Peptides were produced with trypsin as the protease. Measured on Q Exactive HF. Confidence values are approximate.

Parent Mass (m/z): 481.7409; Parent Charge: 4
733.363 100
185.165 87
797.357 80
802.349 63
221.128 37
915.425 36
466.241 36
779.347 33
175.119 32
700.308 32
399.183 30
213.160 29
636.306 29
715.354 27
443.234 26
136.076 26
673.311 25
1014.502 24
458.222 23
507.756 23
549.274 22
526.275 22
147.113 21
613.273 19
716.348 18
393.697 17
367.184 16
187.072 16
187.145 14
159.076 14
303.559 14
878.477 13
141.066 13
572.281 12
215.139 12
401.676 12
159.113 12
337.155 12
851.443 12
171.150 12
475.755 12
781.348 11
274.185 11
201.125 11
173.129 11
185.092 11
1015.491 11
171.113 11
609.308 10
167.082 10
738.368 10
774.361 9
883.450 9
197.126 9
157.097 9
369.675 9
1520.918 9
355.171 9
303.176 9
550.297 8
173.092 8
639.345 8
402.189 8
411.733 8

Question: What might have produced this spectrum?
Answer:
- VLSRPNAM[Oxidation]ELPSM[Oxidation]YQR, 0.99

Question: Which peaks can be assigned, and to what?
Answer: y1 (175.119), y2 (303.176), y3 (466.241), y4 (613.273), y5 (700.308), y6 (797.357), y6++ (399.183), b2 (213.160), b8++ (443.234), b9 (1014.502), b9++ (507.756), y4-CH4SO (549.274), y5-CH4SO (636.306), y6-CH4SO (733.363), y6-H2O (779.347), y6-CH4SO++ (367.184), a2 (185.165), imm. Y (136.076)

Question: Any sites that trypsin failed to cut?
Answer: Missed cleavages: none.